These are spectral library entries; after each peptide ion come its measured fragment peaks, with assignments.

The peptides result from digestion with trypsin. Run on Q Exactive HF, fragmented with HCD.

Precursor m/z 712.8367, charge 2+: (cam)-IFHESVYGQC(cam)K
120.081	4	imm. F
129.102	15	y1-H2O
130.086	7	y1-NH3
133.043	8	imm. C(cam)
136.076	8	imm. Y
143.118	100	a1
147.113	8	y1
159.077	2	?
166.061	2	?
186.088	3	int GQ
208.766	6	?
212.544	2	?
239.114	3	int HE-CO
245.164	4	?
249.098	5	int HE-H2O
257.139	3	int FH-CO
267.108	17	int HE
285.134	17	int FH
289.132	4	y2-H2O
290.117	2	y2-NH3
290.186	41	a2
307.143	32	y2
313.128	7	?
318.181	5	b2
336.123	2	?
349.150	5	int YGQ
354.140	5	int HES
414.119	2	?
414.177	7	int FHE
417.195	2	?
418.175	7	y3-NH3
425.441	2	?
435.202	5	y3
442.172	3	?
455.240	10	b3
475.197	3	y4-NH3
492.224	21	y4
545.243	2	y9-H2O++
545.738	2	y9-NH3++
554.250	30	y9++
572.286	2	?
584.282	9	b4
608.281	2	?
616.270	4	?
627.780	6	y10++
632.769	2	?
647.352	3	?
653.305	6	b5-H2O
655.287	24	y5
671.312	6	b5
673.296	4	?
690.322	5	?
752.369	11	b6-H2O
754.354	7	y6
771.397	3	?
783.325	2	?
801.351	6	?
841.387	28	y7
952.419	5	y8-H2O
970.430	28	y8
1089.471	4	y9-H2O
1107.492	31	y9
1118.518	3	b9
1254.551	11	y10
Confidence: 90%